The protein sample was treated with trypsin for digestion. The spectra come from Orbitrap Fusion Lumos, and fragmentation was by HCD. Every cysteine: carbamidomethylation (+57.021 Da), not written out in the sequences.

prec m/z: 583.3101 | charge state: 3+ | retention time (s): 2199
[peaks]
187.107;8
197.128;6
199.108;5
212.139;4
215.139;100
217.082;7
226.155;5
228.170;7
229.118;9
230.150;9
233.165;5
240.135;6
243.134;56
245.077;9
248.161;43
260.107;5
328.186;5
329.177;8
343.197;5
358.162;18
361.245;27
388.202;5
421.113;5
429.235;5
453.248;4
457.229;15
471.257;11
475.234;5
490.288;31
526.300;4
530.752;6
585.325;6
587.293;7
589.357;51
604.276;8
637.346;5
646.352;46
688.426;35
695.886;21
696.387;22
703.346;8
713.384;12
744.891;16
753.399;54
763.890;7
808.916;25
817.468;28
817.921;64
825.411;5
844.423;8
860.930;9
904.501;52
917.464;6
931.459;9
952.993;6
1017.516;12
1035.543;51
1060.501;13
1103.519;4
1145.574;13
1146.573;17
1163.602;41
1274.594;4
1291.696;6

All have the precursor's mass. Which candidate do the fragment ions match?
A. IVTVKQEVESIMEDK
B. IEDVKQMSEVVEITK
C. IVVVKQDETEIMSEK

B, that is, IEDVKQMSEVVEITK. Matches (b and y ions) = 2 for A, 23 for B and 1 for C.

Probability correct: 0.99
Matched peaks:
- a2, 215.14
- SE internal, 217.08
- VK internal, 228.17
- EV internal, 229.12
- y2-H2O, 230.15
- b2, 243.13
- ED internal, 245.08
- y2, 248.16
- QM internal, 260.11
- EVV internal, 328.19
- DVK internal, 343.20
- b3, 358.16
- y3, 361.25
- KQM internal, 388.20
- a4, 429.24
- b4, 457.23
- DVKQ internal, 471.26
- KQMS internal, 475.23
- y4, 490.29
- b9²⁺, 530.75
- b5, 585.33
- y5, 589.36
- y11-H2O²⁺, 637.35
- y11²⁺, 646.35
- y6, 688.43
- y12²⁺, 695.89
- y12²⁺ isotope, 696.39
- b6, 713.38
- y13-NH3²⁺, 744.89
- y13²⁺, 753.40
- y14-H2O²⁺, 808.92
- y7, 817.47
- y14²⁺, 817.92
- b7, 844.42
- y8, 904.50
- b8, 931.46
- y9, 1035.54
- b9, 1060.50
- y10-NH3, 1146.57
- y10, 1163.60
- y11, 1291.70